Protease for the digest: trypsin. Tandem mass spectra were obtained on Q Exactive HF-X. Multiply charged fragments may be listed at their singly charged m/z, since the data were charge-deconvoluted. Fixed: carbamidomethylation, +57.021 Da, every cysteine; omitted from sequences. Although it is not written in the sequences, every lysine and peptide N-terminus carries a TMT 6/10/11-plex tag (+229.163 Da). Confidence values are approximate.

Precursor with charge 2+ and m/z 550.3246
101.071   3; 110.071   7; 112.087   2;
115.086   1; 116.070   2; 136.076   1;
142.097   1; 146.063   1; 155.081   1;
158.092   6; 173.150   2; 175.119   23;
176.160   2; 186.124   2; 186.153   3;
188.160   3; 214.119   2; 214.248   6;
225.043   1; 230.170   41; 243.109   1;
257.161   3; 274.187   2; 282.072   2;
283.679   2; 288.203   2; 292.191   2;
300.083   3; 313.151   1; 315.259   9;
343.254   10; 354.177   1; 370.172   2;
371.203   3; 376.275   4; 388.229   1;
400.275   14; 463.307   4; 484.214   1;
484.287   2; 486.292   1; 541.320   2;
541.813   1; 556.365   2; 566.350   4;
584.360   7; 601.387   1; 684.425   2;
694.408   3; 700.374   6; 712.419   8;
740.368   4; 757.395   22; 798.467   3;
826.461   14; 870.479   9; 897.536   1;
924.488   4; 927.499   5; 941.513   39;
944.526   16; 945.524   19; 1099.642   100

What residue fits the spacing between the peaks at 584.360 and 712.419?
Taking the difference yields 128.059, in agreement with glutamine (Q), residue mass 128.059.

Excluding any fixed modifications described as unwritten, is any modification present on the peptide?
No, none.

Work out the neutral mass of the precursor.
Multiplying (m/z − 1.00728) by 2 gives a neutral mass of 1098.635 Da.

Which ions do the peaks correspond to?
{"y1": 175.12, "y2": 274.19, "y3": 388.23, "y6": 700.37, "y7": 757.40, "b1": 343.25, "b2": 400.28, "b4": 584.36, "b5": 712.42, "b6": 826.46, "y1-NH3": 158.09, "y2-NH3": 257.16, "y3-NH3": 371.20, "y7-NH3": 740.37, "b4-H2O": 566.35, "b5-H2O": 694.41, "a1": 315.26, "a4": 556.37, "a5": 684.43, "a6": 798.47, "parent-H2O++": 541.32, "parent-NH3++": 541.81, "parent": 1099.64, "int. PSQ": 313.15, "int. GPSQ": 370.17, "imm(Q)": 101.07, "imm(R-NH3)": 112.09, "tag ion": 230.17}

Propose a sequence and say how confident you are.
LGPSQNVR
Reliability: firm

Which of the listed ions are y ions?
y1, y2, y3, y6 and y7.

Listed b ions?
b1, b2, b4, b5 and b6.

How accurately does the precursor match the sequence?
Compared with the calculated m/z (550.3247), the error amounts to -0.2 ppm.